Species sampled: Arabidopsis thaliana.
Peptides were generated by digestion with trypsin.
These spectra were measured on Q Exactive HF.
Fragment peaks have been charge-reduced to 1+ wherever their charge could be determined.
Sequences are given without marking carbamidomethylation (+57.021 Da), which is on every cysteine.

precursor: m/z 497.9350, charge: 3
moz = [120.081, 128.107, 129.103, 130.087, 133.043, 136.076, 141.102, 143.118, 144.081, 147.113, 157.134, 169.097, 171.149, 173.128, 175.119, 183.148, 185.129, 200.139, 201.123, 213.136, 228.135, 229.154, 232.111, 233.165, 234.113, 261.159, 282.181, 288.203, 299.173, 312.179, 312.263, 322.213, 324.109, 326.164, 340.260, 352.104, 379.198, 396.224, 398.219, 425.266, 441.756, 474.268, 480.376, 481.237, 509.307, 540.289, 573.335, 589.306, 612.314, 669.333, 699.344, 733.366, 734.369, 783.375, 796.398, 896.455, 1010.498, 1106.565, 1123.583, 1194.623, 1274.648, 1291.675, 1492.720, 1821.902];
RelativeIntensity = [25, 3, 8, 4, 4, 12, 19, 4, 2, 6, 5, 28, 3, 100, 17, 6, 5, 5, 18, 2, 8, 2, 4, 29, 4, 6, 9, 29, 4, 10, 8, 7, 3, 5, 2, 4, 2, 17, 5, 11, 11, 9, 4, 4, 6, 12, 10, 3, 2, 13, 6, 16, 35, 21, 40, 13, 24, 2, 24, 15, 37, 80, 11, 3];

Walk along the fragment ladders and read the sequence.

In neutral form, the 3+ precursor at m/z 497.9350 has a mass of 1490.783 Da.

y series, read from the C-terminus, beginning at water plus a proton (19.018):
y1 175.119: +156.101 = R
y2 312.179: +137.060 = H
y3 425.266: +113.087 = L/I
y4 540.289: +115.023 = D
y5 669.333: +129.044 = E
y6 783.375: +114.042 = N
y7 896.455: +113.080 = L/I
y8 1010.498: +114.043 = N
y9 1123.583: +113.085 = L/I
y10 1194.623: +71.040 = A
y11 1291.675: +97.052 = P
From the last y ion to the intact peptide (MH+): 200.12 = a gap that could be L/I + S, or T + V

Together the steps give (200.12 Da)PALNLNEDLHR, with each open stretch written as its mass. Mass does not tell L from I, so L stands for either.

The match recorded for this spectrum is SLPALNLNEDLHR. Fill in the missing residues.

200.12: SL, 200.116 by calculation
The peptide's calculated mass is 1490.784 Da.

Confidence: 99%
Peak assignments: y1+ (175.119), y2+ (312.179), y3+ (425.266), y3++ (213.136), y4+ (540.289), y5+ (669.333), y6+ (783.375), y7+ (896.455), y8+ (1010.498), y9+ (1123.583), y10+ (1194.623), y11+ (1291.675), b2+ (201.123), y5-H2O++ (326.164), y9-NH3+ (1106.565), y10-NH3++ (589.306), y11-NH3+ (1274.648), a2+ (173.128), int. PA-CO (141.102), int. AL-CO (157.134), int. PA (169.097), int. AL (185.129), int. LN-CO (200.139), int. LN (228.135), int. LPA (282.181), int. ALN (299.173), int. PALN (396.224), int. PALNL (509.307)